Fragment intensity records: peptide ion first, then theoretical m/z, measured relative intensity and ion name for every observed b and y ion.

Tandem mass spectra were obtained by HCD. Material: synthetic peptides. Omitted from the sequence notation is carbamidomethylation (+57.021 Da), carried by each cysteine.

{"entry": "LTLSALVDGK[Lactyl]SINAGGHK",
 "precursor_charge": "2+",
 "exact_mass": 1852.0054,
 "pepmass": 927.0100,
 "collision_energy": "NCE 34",
 "mz_array": [147.113, 215.139, 284.172, 341.193, 398.215, 415.255, 469.252, 486.292, 583.295, 599.376, 696.379, 783.411, 983.527, 1040.548, 1155.575, 1254.644, 1367.728, 1438.765, 1525.797],
 "intensity_array": [0.21, 0.28, 0.06, 0.11, 0.20, 0.06, 0.15, 0.15, 0.26, 0.08, 0.14, 0.30, 0.12, 0.59, 1.00, 0.84, 0.43, 0.13, 0.19],
 "label": ["y1", "b2", "y2", "y3", "y4", "b4", "y5", "b5", "y6", "b6", "y7", "y8", "y9", "y10", "y11", "y12", "y13", "y14", "y15"]}

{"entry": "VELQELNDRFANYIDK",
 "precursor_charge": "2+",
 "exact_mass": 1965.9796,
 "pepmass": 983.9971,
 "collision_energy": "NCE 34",
 "mz_array": [147.113, 229.118, 262.140, 342.202, 375.224, 470.261, 538.287, 599.304, 628.307, 652.330, 715.357, 723.367, 796.889, 869.942, 870.436, 934.463, 1026.537, 1097.559, 1141.564, 1255.607, 1315.664, 1368.691, 1429.707, 1497.733, 1592.770, 1625.792, 1705.854, 1738.876, 1820.881],
 "intensity_array": [0.35, 1.00, 0.74, 0.20, 0.28, 0.10, 0.12, 0.09, 0.03, 0.13, 0.04, 0.03, 0.04, 0.16, 0.17, 0.03, 0.17, 0.07, 0.04, 0.15, 0.11, 0.17, 0.26, 0.19, 0.20, 0.07, 0.07, 0.04, 0.10],
 "label": ["y1", "b2", "y2", "b3", "y3", "b4", "y4", "b5", "y10²⁺", "y5", "b12²⁺", "y6", "b13²⁺", "y14²⁺", "y7", "y15²⁺", "y8", "b9", "y9", "y10", "b11", "y11", "b12", "y12", "b13", "y13", "b14", "y14", "b15"]}

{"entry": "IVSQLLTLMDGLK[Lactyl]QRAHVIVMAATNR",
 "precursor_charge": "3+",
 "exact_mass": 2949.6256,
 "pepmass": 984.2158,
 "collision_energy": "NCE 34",
 "mz_array": [175.119, 213.160, 300.192, 428.250, 1326.228, 1466.801, 1666.917],
 "intensity_array": [0.69, 0.16, 1.00, 0.22, 0.44, 0.78, 0.51],
 "label": ["y1", "b2", "b3", "b4", "y23²⁺", "y13", "y14"]}

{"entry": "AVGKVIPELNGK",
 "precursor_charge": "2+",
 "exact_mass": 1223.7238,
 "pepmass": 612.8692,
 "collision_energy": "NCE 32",
 "mz_array": [147.113, 171.113, 204.134, 228.134, 318.177, 385.724, 431.261, 527.816, 560.304, 657.357, 770.441, 869.509, 1054.625],
 "intensity_array": [0.06, 0.01, 0.05, 0.01, 0.14, 0.01, 0.11, 0.07, 0.04, 1.00, 0.40, 0.35, 0.01],
 "label": ["y1", "b2", "y2", "b3", "y3", "y7²⁺", "y4", "y10²⁺", "y5", "y6", "y7", "y8", "y10"]}

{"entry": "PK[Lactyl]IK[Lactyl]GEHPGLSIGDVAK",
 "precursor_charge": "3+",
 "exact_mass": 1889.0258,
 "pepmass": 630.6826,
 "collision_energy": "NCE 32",
 "mz_array": [147.113, 159.113, 206.134, 218.150, 298.176, 306.192, 317.218, 401.737, 411.260, 432.245, 467.753, 478.774, 489.267, 544.790, 547.304, 601.332, 602.351, 611.376, 640.336, 644.848, 668.398, 689.383, 701.390, 740.394, 787.415, 796.936, 797.440, 802.467, 836.949, 859.488, 872.467, 896.994, 934.499, 956.541, 1031.552, 1093.600, 1201.658],
 "intensity_array": [0.79, 0.02, 0.02, 0.41, 0.70, 0.01, 0.49, 0.02, 0.31, 0.02, 0.35, 0.67, 0.09, 0.14, 0.01, 0.13, 0.11, 0.09, 0.32, 0.08, 0.08, 0.10, 0.04, 0.18, 0.65, 0.29, 1.00, 0.11, 0.12, 0.27, 0.14, 0.06, 0.43, 0.40, 0.01, 0.08, 0.02],
 "label": ["y1", "y3²⁺", "b3²⁺", "y2", "b2", "b4²⁺", "y3", "y8²⁺", "b3", "y4", "b7²⁺", "y10²⁺", "y5", "b9²⁺", "y11²⁺", "b10²⁺", "y6", "b4", "y13²⁺", "b11²⁺", "b5", "y7", "b12²⁺", "y14²⁺", "b14²⁺", "y15²⁺", "b6", "y8", "b15²⁺", "y9", "b16²⁺", "y16²⁺", "b7", "y10", "b8", "y11", "b10"]}

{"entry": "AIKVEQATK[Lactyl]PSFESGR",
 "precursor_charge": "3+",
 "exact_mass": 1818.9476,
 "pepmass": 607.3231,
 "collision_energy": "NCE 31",
 "mz_array": [175.119, 232.140, 298.145, 313.223, 319.172, 335.200, 370.719, 390.188, 412.292, 448.215, 490.246, 540.770, 541.334, 576.288, 595.283, 669.393, 682.315, 740.430, 751.398, 779.368, 818.420, 841.478, 874.963, 979.484, 1041.594, 1080.532, 1151.569, 1372.747, 1408.670],
 "intensity_array": [0.06, 0.01, 0.01, 0.02, 0.08, 0.01, 0.01, 0.23, 0.04, 0.05, 0.06, 0.01, 0.05, 0.01, 0.12, 0.03, 0.18, 0.07, 0.01, 1.00, 0.01, 0.09, 0.01, 0.05, 0.03, 0.02, 0.01, 0.01, 0.01],
 "label": ["y1", "y2", "y5²⁺", "b3", "y3", "b6²⁺", "b7²⁺", "y7²⁺", "b4", "y4", "y8²⁺", "y9²⁺", "b5", "y10²⁺", "y5", "b6", "y6", "b7", "b13²⁺", "y7", "y14²⁺", "b8", "y15²⁺", "y8", "b9", "y9", "y10", "b12", "y12"]}

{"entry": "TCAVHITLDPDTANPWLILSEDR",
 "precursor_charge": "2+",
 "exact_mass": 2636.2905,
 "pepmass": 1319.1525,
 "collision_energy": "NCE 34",
 "mz_array": [175.119, 262.086, 333.123, 432.191, 506.221, 569.250, 619.305, 682.334, 732.389, 765.383, 1011.493, 1128.605, 1242.648, 1414.733, 1626.812],
 "intensity_array": [0.60, 0.31, 0.67, 0.24, 0.16, 0.97, 0.13, 0.52, 0.22, 0.16, 0.21, 0.32, 0.18, 0.21, 1.00],
 "label": ["y1", "b2", "b3", "b4", "y4", "b5", "y5", "b6", "y6", "y13²⁺", "b9", "y9", "y10", "y12", "y14"]}

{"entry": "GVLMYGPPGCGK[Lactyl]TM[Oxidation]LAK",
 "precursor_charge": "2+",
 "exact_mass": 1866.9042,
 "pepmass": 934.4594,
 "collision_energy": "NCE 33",
 "mz_array": [147.113, 157.097, 218.150, 270.181, 331.234, 579.317, 652.820, 1304.634],
 "intensity_array": [0.25, 0.20, 0.22, 1.00, 0.09, 0.08, 0.62, 0.33],
 "label": ["y1", "b2", "y2", "b3", "y3", "y5", "y12²⁺", "y12"]}

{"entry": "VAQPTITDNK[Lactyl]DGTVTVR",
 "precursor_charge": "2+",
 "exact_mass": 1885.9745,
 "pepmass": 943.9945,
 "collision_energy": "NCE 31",
 "mz_array": [171.113, 175.119, 274.187, 299.171, 375.235, 396.224, 474.303, 610.356, 628.312, 632.373, 639.320, 747.400, 794.912, 807.404, 947.516, 1061.559, 1140.589, 1176.585, 1277.633, 1390.717, 1491.765, 1588.818],
 "intensity_array": [0.75, 0.71, 0.15, 0.67, 0.61, 0.11, 0.30, 0.04, 0.01, 0.72, 0.07, 0.45, 0.88, 0.01, 0.15, 0.22, 0.02, 0.56, 1.00, 0.08, 0.08, 0.90],
 "label": ["b2", "y1", "y2", "b3", "y3", "b4", "y4", "b6", "b11²⁺", "y6", "y11²⁺", "y7", "y14²⁺", "b15²⁺", "y8", "y9", "b10", "y10", "y11", "y12", "y13", "y14"]}